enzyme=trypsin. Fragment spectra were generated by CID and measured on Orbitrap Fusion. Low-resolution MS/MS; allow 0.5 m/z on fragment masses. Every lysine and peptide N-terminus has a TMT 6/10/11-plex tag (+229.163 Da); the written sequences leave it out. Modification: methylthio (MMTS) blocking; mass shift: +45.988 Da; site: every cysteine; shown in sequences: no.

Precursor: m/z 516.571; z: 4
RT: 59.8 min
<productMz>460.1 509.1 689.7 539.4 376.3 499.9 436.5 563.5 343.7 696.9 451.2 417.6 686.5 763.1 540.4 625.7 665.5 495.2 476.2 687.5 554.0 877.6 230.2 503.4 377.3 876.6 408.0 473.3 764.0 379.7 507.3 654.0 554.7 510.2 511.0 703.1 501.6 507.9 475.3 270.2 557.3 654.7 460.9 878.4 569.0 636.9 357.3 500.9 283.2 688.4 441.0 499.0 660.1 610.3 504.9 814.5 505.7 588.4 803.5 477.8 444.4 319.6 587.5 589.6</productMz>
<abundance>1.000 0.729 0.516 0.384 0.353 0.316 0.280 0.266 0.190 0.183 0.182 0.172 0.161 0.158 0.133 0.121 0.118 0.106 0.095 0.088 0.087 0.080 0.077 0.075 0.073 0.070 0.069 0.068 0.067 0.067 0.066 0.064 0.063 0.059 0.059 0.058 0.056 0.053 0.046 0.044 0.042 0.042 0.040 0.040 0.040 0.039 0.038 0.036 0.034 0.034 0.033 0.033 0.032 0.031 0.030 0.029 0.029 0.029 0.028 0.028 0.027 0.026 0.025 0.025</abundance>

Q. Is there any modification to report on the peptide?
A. No.

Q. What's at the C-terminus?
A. Lysine (K).

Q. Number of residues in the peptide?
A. Number of residues: 12.

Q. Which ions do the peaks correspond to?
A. 376.3 y1 +K, 539.4 y2 +Y, 686.5 y3 +F, 343.7 y3²⁺, 814.5 y5 +GA, 476.2 b4²⁺, 625.7 b7²⁺ +EGL, 654.0 b8²⁺ +G, 436.5 b8³⁺, 689.7 b9²⁺ +A, 460.1 b9³⁺, 763.1 b10²⁺ +F, 509.1 b10³⁺, 563.5 b11³⁺ +Y, 417.6 b7³⁺ or y9³⁺, 377.3 y1 iso1, 540.4 y2 iso1, 687.5 y3 iso1

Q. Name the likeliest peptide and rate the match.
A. ILKHEGLGAFYK (confidence 0.99)

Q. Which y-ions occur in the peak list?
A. y1, y2, y3 and y5.

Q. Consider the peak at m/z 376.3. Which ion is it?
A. What appears at m/z 376.3 is y1, namely the last residue (K), charge 1+.

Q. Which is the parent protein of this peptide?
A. Mitochondrial adenyl nucleotide antiporter SLC25A24 (SLC25A24, Q6NUK1), residues 334 to 345.

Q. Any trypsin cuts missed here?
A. The number of missed sites is 1: after K3.